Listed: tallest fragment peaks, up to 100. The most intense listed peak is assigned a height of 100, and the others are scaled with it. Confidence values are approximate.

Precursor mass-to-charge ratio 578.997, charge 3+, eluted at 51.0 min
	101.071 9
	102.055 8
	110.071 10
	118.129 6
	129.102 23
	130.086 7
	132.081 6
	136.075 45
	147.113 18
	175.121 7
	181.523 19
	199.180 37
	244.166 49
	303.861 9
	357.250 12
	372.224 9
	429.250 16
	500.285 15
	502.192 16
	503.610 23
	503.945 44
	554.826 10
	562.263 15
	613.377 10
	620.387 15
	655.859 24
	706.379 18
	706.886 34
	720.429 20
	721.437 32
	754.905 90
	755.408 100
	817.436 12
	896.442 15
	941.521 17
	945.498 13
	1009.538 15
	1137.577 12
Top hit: ILPTSDREPLIAGPQK, very high
Modified residues: none; Molecular formula: C77H131N21O24; Theoretical neutral mass: 1733.9676 Da; Share of listed intensity explained: 52%; Backbone bonds with an ion: 10 of 15; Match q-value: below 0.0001; Measured neutral mass: 1733.969 Da; Order not fixed by the main ion series: S5-D6, R7-P9, P14-Q15
What each peak is: {"101.07": "immonium Q", "102.06": "immonium E", "129.10": "y1-H2O", "130.09": "y1-NH3", "147.11": "y1", "199.18": "a2", "372.22": "y3", "429.25": "y4", "500.29": "y5", "503.61": "y14 3+", "554.83": "y10 2+", "613.38": "y6", "655.86": "y12 2+", "706.38": "y13 2+", "754.91": "y14 2+", "755.41": "y14 2+ isotope", "1009.54": "b9"}

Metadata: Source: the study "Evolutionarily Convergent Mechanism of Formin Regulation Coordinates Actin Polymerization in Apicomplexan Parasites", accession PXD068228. The sample material stems from Toxoplasma gondii ME49. Conditions of this sample: strain: ME49; extract: in-gel tryptic digest. The protease used was trypsin. These spectra were measured on Orbitrap Eclipse.